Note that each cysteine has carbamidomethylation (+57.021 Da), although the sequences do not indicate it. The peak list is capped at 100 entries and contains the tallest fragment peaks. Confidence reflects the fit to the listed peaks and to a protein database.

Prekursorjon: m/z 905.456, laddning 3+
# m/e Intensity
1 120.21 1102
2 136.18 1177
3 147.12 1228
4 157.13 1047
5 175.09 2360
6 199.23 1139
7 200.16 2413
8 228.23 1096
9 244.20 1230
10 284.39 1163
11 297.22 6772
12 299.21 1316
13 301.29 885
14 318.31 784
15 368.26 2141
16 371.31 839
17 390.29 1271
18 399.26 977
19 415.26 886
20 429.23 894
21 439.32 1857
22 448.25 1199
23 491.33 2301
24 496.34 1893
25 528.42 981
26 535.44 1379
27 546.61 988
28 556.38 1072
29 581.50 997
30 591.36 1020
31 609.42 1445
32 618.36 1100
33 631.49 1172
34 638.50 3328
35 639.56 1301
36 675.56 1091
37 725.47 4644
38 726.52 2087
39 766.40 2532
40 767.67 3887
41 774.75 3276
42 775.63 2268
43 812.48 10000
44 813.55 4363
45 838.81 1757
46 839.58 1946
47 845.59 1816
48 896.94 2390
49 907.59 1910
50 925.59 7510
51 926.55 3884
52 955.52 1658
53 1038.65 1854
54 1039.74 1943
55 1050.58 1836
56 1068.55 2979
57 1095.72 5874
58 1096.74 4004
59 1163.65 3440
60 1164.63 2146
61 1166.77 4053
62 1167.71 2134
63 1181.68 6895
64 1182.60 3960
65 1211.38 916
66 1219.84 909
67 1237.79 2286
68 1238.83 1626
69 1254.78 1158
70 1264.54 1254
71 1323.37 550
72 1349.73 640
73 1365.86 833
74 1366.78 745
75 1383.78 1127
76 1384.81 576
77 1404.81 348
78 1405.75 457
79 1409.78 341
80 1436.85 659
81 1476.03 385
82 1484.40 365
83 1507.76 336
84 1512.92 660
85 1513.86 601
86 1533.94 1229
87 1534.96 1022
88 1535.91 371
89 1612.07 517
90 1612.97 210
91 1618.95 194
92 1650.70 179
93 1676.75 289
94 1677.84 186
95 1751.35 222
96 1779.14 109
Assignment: SAAAM[Oxidation]STFGDILPAQAAGLLSSFTNTR
ID confidence: almost certain, 99%
Close rivals: none close
Modifications: oxidation on M5
Formula: C117H188N32O40S
Calculated monoisotopic mass: 2713.3381 Da
Bond coverage: 18 of 26
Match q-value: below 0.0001
Peak annotations:
175.09	y1
390.29	y3
491.33	y4
638.50	y5
725.47	y6
812.48	y7
925.59	y8
1038.65	y9
1095.72	y10
1166.77	y11
1237.79	y12
1365.86	y13
1436.85	y14
1533.94	y15
767.67	y15^2
301.29	b4
448.25	b5
955.52	b10
1068.55	b11
1181.68	b12
1349.73	b14
675.56	b14^2
774.75	b16^2
1676.75	b18
157.13	y1-H2O
907.59	y8-H2O
618.36	b7-H2O
1050.58	b11-H2O
1211.38	b25-H2O^2
120.21	imm(F)
639.56	y5+i
726.52	y6+i
813.55	y7+i
926.55	y8+i
1096.74	y10+i
1167.71	y11+i
1182.60	b12+i
1238.83	y12+i
1366.78	y13+i
1534.96	y15+i
1677.84	b18+i

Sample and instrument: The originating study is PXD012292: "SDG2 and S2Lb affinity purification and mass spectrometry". Biological source: Arabidopsis thaliana. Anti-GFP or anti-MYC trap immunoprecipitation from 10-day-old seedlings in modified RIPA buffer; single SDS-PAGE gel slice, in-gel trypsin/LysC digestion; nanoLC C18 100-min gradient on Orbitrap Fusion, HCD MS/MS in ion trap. Recorded for this sample: material: seedlings; time: 10 days old. The sample was digested using trypsin. Instrument for these spectra: Orbitrap Fusion. Fragment masses are of low resolution, good to about 0.5 m/z.